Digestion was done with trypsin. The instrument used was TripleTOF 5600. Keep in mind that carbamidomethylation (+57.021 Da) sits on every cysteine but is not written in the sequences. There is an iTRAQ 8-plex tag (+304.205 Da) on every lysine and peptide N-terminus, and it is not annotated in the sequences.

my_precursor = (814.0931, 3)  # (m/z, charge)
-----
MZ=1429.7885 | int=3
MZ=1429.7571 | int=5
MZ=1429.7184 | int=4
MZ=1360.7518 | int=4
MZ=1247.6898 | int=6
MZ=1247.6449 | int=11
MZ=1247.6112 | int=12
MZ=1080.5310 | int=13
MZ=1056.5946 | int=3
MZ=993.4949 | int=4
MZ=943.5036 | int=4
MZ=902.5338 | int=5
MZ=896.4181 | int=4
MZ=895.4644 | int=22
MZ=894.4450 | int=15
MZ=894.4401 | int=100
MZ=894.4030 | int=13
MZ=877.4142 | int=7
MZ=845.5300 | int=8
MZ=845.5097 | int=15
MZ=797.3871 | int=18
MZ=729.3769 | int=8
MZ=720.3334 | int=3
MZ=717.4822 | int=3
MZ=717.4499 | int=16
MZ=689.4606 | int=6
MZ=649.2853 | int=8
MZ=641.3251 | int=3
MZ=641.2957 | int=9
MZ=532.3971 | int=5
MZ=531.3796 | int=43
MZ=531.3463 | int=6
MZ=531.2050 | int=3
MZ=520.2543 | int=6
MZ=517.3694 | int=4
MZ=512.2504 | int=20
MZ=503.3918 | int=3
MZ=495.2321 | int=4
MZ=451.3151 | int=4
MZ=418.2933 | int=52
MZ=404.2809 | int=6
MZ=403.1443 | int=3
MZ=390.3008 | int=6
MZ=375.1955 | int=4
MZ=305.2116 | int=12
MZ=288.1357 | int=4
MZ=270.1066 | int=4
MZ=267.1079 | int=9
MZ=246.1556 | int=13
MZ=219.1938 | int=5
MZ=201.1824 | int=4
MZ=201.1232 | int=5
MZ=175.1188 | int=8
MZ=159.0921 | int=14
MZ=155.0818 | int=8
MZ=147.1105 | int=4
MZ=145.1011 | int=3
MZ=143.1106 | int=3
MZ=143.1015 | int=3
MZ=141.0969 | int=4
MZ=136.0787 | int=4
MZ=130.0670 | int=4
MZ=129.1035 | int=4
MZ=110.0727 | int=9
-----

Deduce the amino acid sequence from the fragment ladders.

The 3+ precursor at m/z 814.0931 corresponds to a neutral mass of 2439.257 Da.

Here is the y series, read from the C-terminus and starting from water plus a proton (19.018):
y1 175.1188: +156.1010 = R
y2 246.1556: +71.0368 = A
y3 375.1955: +129.0399 = E
y4 512.2504: +137.0549 = H
y5 641.2957: +129.0453 = E
y? 797.3871: +156.0914 = a gap, perhaps R, or G + V
y? 894.4450: +97.0579 = P
y? 993.4949: +99.0499 = V
y? 1080.5310: +87.0361 = S
From the final y ion to the full peptide (MH+): 1359.73 = residues left unassigned

Start at 1.007 (a proton) and follow the b series from the N-terminus:
b1 418.2933: +417.2860 = L/I with the terminal +304.21
b2 531.3796: +113.0863 = L/I
b3 717.4499: +186.0703 = W
b4 845.5097: +128.0598 = Q
b5 902.5338: +57.0241 = G
b? 1247.6449: +345.1111 = residues left unassigned

From b 1247.6449, y 1080.5310 and the neutral mass: 113.10 = L/I

Sequence with mass gaps: LLWQG[345.1111 Da]LSVP[156.0914 Da]EHEAR. Each L may be isoleucine.

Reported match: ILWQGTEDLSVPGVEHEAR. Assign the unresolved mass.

Gap 345.1111 -> TED (345.117)
Gap 156.0914 -> GV (156.090)
The whole peptide comes to 2439.270 Da, against 2439.257 measured.

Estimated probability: 99%
Peak assignments:
m/z 418.2933: b(1)
m/z 531.3796: b(2)
m/z 512.2504: y(4)
m/z 797.3871: y(7)
m/z 717.4499: b(3)
m/z 894.4450: y(8)
m/z 845.5097: b(4)
m/z 159.0921: Imm-W
m/z 1080.5310: y(10)
m/z 246.1556: y(2)
m/z 305.2116: whole tag
m/z 1247.6449: b(8)
m/z 110.0727: Imm-H
m/z 267.1079: EH internal
m/z 641.2957: y(5)
m/z 175.1188: y(1)
m/z 649.2853: PGVEHE internal
m/z 155.0818: PG internal
m/z 877.4142: y(8)-NH3
m/z 689.4606: a(3)
m/z 390.3008: a(1)
m/z 902.5338: b(5)
m/z 1429.7571: b(10)-H2O
m/z 201.1232: LS internal
m/z 1360.7518: b(9)
m/z 993.4949: y(9)
m/z 495.2321: y(4)-NH3
m/z 375.1955: y(3)
m/z 403.1443: GTED internal
m/z 503.3918: a(2)